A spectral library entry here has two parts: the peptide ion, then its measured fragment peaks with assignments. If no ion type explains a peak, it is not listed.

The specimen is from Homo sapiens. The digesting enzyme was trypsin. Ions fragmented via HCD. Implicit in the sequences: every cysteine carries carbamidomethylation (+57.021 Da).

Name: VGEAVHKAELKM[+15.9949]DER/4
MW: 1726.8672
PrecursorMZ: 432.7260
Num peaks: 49
110.072 15 Imm-H
129.103 40 a2
157.097 10 b2
175.119 15 y1
258.109 38 int. GEA
304.162 100 y2
308.173 7 int. AVH
315.665 4 y5-64^2
329.182 6 a4
347.663 7 y5^2
357.178 5 b4
372.207 9 y6-64^2
404.206 17 y6^2
419.190 9 y3
424.884 12 y10^3
436.269 4 int. AVHK
457.908 6 y11^3
458.243 7 y11^3 isotope
466.242 10 int. HKAE
472.245 3 y8-64^2
481.586 18 y12^3
502.226 25 y4-64
504.245 9 y8^2
518.598 10 b14^3
518.932 13 b14^3 isotope
524.599 5 y13^3
524.936 7 y13^3 isotope
536.293 11 y9-64^2
543.609 62 y14^3
543.943 85 y14^3 isotope
566.226 24 y4
568.297 15 y9^2
604.823 22 y10-64^2
628.314 3 y10-17^2
630.323 9 y5-64
636.824 36 y10^2
654.363 7 y11-64^2
654.859 7 y11-64^2 isotope
686.357 11 y11^2
689.877 10 y12-64^2
690.379 11 y12-64^2 isotope
694.317 8 y5
721.876 20 y12^2
743.407 5 y6-64
807.398 5 y6
943.488 11 y8-64
1007.483 10 y8
1071.581 4 y9-64
1135.585 3 y9
Certainty: 99%